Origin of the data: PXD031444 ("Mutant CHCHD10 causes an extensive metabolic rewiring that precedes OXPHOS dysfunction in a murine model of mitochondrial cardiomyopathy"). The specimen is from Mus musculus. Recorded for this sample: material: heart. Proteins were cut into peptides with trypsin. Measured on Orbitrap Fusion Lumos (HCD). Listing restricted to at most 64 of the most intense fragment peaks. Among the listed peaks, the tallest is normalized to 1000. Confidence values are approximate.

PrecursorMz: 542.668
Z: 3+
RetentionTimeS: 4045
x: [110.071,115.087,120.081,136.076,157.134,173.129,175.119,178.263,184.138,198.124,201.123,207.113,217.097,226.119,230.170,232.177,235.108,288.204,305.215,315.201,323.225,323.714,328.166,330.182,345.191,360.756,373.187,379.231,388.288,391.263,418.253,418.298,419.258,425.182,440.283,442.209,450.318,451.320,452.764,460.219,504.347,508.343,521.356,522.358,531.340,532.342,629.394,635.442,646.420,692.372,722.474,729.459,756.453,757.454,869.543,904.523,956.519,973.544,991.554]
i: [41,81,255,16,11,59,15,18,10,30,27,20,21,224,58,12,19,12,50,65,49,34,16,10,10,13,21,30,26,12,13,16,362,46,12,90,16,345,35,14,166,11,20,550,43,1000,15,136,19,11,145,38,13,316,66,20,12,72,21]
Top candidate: [TMTpro]-NIPQFSLAK[TMTpro]
Chance of being right: 99%
PTMs: a TMTpro tag on the N-terminus and a TMTpro tag on K9
Calculated mass: 1624.9798 Da
Matched intensity: 82%
Species: Mus musculus
Observed mass: 1624.982 Da
Fragment annotation: b2 (532.342), y2 (522.358), b1 (419.258), y1 (451.320), b4 (757.454), immonium F (120.081), int(PQ) (226.119), a2 (504.347), y4 (722.474), y3 (635.442), b6-H2O (973.544), y5 (869.543), int(SL-CO) (173.129), tag ion (305.215), a4 (729.459), int(PQ-CO) (198.124), int(SL) (201.123), int(FS-H2O) (217.097), b6 (991.554), int(PQF) (373.187), b5 (904.523), int(FS-CO) (207.113), int(FS) (235.108), b3 (629.394), int(PQFS) (460.219), a1 (391.263)